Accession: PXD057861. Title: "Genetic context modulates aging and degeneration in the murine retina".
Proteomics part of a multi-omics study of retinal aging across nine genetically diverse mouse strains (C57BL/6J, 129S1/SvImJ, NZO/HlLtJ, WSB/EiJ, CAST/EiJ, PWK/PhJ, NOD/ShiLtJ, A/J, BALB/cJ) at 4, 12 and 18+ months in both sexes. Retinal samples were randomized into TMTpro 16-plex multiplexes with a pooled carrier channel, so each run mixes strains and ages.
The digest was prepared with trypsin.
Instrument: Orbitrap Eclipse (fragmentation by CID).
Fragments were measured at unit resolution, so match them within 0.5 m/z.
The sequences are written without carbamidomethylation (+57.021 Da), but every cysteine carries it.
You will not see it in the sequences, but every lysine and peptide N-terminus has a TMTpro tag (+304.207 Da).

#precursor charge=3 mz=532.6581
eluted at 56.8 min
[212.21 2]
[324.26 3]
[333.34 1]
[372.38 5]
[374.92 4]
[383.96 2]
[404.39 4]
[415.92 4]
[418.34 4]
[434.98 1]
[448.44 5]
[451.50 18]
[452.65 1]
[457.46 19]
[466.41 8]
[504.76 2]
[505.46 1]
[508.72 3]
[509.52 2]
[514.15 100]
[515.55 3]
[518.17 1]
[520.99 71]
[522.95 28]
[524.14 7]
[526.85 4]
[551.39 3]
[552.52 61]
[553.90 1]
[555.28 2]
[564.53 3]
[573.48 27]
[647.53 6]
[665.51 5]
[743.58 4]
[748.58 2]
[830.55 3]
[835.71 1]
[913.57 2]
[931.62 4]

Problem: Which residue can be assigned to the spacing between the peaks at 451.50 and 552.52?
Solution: They sit 101.02 apart, and that matches threonine (T) (residue mass 101.05).

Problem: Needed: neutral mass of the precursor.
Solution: First m/z − 1.00728, then × 3: 1594.952 Da.

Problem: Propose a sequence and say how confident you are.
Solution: VQPNSTLTK
Match confidence: 0.99

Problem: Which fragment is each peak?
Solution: 372.38: b4^2, 374.92: y4-18^2, 404.39: b1, 415.92: b5^2, 418.34: y5-18^2, 451.50: y1, 452.65: y1 13C, 457.46: b6-18^2, 466.41: b6^2, 514.15: b7-18^2, 522.95: b7^2, 526.85: parent-18^3, 552.52: y2, 564.53: b8-18^2, 573.48: b8^2, 647.53: y3-18, 665.51: y3, 743.58: b4, 748.58: y4-18, 830.55: b5, 913.57: b6-18, 931.62: b6

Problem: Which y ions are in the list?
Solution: y1, y2 and y3.

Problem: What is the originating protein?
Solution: S-arrestin (Sag, P20443), residues 269 to 277.